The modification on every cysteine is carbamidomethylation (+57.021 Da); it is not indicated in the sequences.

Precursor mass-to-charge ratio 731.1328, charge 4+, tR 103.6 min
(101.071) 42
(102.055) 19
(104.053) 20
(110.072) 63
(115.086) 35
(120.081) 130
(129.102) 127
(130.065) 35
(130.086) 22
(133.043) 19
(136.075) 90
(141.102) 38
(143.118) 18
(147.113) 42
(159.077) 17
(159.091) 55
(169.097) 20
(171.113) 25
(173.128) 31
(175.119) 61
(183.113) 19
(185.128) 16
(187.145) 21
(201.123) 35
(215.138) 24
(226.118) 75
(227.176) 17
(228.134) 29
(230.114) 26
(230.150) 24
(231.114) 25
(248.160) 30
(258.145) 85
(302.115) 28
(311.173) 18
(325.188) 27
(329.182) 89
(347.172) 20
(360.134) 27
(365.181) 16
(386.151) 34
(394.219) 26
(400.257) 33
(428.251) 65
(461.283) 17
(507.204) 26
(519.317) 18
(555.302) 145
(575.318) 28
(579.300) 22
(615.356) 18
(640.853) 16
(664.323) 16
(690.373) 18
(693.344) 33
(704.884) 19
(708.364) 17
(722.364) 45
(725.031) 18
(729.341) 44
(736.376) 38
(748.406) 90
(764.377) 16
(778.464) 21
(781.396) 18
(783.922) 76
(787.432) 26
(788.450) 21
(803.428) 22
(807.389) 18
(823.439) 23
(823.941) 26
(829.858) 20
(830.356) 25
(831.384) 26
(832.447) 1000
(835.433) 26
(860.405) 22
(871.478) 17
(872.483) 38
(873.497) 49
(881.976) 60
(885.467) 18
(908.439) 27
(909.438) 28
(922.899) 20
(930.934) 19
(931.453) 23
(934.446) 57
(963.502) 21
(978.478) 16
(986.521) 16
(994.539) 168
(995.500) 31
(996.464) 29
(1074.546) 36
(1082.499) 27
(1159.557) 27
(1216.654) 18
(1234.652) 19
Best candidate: SGLAVFAQCPQVPASQNEQRPLLPASR
Est. probability: 0.99
Formula: C126H205N39O39S; Calculated mass: 2920.4978 Da; Error: +1.5 ppm; Share of listed intensity explained: 61%; Backbone bonds with an ion: 14 of 26; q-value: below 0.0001; Protein: Isoform 2 of Syntaphilin (Snph, Q80U23-2); Location: 24-50; Protein's organism: Mus musculus; Observed mass: 2920.502 Da; Order taken from the database: S1-L3, A7-Q8, P10-Q11, N17-E18, Q19-S26
Fragment assignments:
- Imm-Q, 101.071
- Imm-E, 102.055
- Imm-F, 120.081
- Imm-C(cam), 133.043
- int PA-CO, 141.102
- int GL-CO, 143.118
- int AS, 159.077
- int PA, 169.097
- int GL, 171.113
- y1, 175.119
- int LA, 185.128
- int PQ, 226.118
- int LL, 227.176
- int QV, 228.134
- a3, 230.150
- b3, 258.145
- b4-H2O, 311.173
- int PQV, 325.188
- b4, 329.182
- int FAQ, 347.172
- int AQC, 360.134
- int QCP, 386.151
- a5, 400.257
- b5, 428.251
- int FAQC, 507.204
- y9++, 519.317
- y15+++, 555.302
- b6, 575.318
- y11++, 640.853
- y12++, 704.884
- y13++, 748.406
- y14++, 783.922
- y15-H2O++, 823.439
- y15-NH3++, 823.941
- y15++, 832.447
- y16++, 881.976
- b9, 934.446
- y18++, 994.539
- y19++, 1074.546
- b11, 1159.557

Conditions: The sample analysed here came from Mus musculus. Recorded for this sample: genotype: wild type; material: forebrain; extract: integral membrane fraction (carbonate-extracted); time: adult. Digestion was done with trypsin.